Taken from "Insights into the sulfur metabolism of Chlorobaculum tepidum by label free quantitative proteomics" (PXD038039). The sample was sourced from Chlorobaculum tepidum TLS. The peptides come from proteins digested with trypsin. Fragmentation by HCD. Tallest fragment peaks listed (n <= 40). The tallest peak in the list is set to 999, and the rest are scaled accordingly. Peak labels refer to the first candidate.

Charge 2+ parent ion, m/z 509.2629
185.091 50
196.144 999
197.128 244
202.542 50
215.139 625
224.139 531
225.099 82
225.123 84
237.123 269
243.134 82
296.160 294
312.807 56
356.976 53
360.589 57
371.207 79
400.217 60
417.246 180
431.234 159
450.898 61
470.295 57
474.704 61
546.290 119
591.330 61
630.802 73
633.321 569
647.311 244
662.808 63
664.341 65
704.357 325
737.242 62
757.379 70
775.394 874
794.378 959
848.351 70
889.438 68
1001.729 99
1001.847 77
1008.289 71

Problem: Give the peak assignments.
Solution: 215.139 -> a2 | 225.123 -> b2-H2O | 243.134 -> b2 | 296.160 -> b3-H2O | 400.217 -> y3-NH3 | 417.246 -> y3 | 546.290 -> y4 | 633.321 -> y5 | 704.357 -> y6 | 757.379 -> y7-H2O | 775.394 -> y7

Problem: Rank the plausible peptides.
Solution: {"EIAASELER": "99%"}

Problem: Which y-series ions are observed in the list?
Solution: y3, y4, y5, y6 and y7.